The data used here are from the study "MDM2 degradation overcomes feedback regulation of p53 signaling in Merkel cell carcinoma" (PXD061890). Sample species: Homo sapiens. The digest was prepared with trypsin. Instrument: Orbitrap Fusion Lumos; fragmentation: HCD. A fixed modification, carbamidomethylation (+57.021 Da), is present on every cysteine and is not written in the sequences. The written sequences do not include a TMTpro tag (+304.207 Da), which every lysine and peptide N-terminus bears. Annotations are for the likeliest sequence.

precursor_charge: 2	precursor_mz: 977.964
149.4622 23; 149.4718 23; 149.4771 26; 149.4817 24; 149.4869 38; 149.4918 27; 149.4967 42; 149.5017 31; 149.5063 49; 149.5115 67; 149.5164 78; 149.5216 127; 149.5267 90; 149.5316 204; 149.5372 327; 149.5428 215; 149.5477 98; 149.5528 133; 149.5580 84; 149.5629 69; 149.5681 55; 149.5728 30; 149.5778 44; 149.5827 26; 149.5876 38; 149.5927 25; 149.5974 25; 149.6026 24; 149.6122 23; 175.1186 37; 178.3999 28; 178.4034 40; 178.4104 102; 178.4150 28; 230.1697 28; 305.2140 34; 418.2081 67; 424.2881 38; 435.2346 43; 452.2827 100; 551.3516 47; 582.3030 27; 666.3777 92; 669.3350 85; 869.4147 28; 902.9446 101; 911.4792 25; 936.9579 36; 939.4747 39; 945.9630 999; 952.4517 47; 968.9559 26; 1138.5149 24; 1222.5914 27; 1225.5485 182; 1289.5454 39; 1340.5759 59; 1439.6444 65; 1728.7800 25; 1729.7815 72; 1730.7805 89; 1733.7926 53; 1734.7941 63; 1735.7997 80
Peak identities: 175.1186 = y1 +R | 435.2346 = y3 +PY | 582.3030 = y4 +F | 669.3350 = y5 +S | 869.4147 = y7 +AE | 1289.5454 = y11 | 452.2827 = b1 +F | 551.3516 = b2 +V | 666.3777 = b3 +D | 939.4747 = b6 +SGE | 418.2081 = y3-NH3 | 952.4517 = y8-CH4SO | 1138.5149 = y10-CH4SO | 1225.5485 = y11-CH4SO | 1340.5759 = y12-CH4SO | 1439.6444 = y13-CH4SO | 1222.5914 = b9-CH4SO | 424.2881 = a1 | 911.4792 = a6 | 945.9630 = precursor-CH4SO^2+ | 968.9559 = precursor-H2O^2+ | 305.2140 = intact tag
Plausible peptides:
  FVDSGEM[Oxidation]AESFPYR - 80%
  FVDSGEMSESFPYR - 10%